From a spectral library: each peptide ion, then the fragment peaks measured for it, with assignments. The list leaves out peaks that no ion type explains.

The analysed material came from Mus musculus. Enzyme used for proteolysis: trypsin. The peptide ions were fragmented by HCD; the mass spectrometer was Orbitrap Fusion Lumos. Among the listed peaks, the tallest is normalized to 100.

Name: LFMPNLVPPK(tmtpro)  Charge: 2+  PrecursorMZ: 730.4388
645.427 ... 100 = y3, 451.321 ... 43 = y1, 325.188 ... 42 = PNL internal, 548.374 ... 30 = y2, 212.103 ... 27 = PN internal, 424.256 ... 11 = PNLV internal, 261.160 ... 8 = b2, 233.165 ... 8 = a2, 744.496 ... 7 = y4, 305.215 ... 6 = cleaved tag,
456.229 ... 4 = MPNL internal, 120.081 ... 4 = imm F, 627.417 ... 4 = y3-18, 343.144 ... 3 = MPN internal, 169.134 ... 3 = VP-28 internal, 586.271 ... 2 = b5-17, 228.135 ... 2 = NL internal, 200.140 ... 2 = NL-28 internal, 184.108 ... 2 = PN-28 internal, 603.297 ... 2 = b5,
213.160 ... 2 = LV internal, 716.383 ... 2 = b6, 197.129 ... 2 = VP internal, 327.204 ... 1 = NLV internal
Match probability: 0.99

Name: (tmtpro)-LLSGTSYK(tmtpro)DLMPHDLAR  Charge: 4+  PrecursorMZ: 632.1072
708.381 ... 100 = y6, 787.460 ... 67 = b9^2, 354.694 ... 32 = y6^2, 418.299 ... 27 = b1, 531.384 ... 22 = b2, 136.076 ... 21 = imm Y, 306.167 ... 20 = y5^2, 844.002 ... 20 = b10^2, 839.422 ... 19 = y7, 359.241 ... 19 = y3,
675.438 ... 19 = b4, 474.268 ... 18 = y4, 611.328 ... 16 = y5, 548.337 ... 16 = K(tmtpro)D internal, 711.402 ... 15 = YK(tmtpro)D internal, 305.215 ... 14 = cleaved tag, 863.518 ... 13 = b6, 618.416 ... 12 = b3, 798.434 ... 10 = SYK(tmtpro)D internal, 110.072 ... 10 = imm H,
175.119 ... 10 = y1, 776.486 ... 10 = b5, 235.120 ... 10 = PH internal, 1067.532 ... 9 = y9, 952.506 ... 8 = y8, 909.523 ... 8 = b11^2, 750.419 ... 7 = y10^2, 875.470 ... 6 = y12^2, 729.947 ... 6 = b8^2, 758.476 ... 5 = b5-18,
691.354 ... 5 = y6-17, 104.053 ... 5 = imm M, 831.956 ... 4 = y11^2, 390.305 ... 4 = a1, 350.146 ... 3 = PHD internal, 998.019 ... 3 = y15^2, 1054.564 ... 3 = y16^2
Match probability: 0.99

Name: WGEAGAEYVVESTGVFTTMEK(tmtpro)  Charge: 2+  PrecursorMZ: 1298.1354
451.320 ... 100 = y1, 1060.565 ... 100 = y6, 913.499 ... 67 = y5, 711.404 ... 64 = y3, 812.453 ... 63 = y4, 580.363 ... 57 = y2, 1216.650 ... 49 = y8, 159.092 ... 49 = imm W, 258.109 ... 47 = GEA internal, 1317.707 ... 33 = y9,
373.151 ... 33 = b3, 1533.772 ... 33 = y11, 444.188 ... 31 = b4, 244.108 ... 29 = b2, 201.087 ... 25 = EA internal, 1404.741 ... 24 = y10, 701.291 ... 22 = b7, 864.352 ... 21 = b8, 572.245 ... 21 = b6, 1632.849 ... 21 = y12,
364.151 ... 18 = AEY internal, 305.215 ... 17 = cleaved tag, 329.146 ... 15 = EAGA internal, 136.076 ... 14 = imm Y, 200.103 ... 13 = AGA internal, 293.113 ... 13 = EY internal, 963.422 ... 13 = b9, 1731.917 ... 13 = y13, 554.235 ... 12 = b6-18, 421.171 ... 12 = GAEY internal,
315.130 ... 11 = GEAG internal, 392.181 ... 11 = EYV internal, 836.354 ... 11 = a8, 846.346 ... 11 = b8-18, 683.276 ... 11 = b7-18
Match probability: 0.99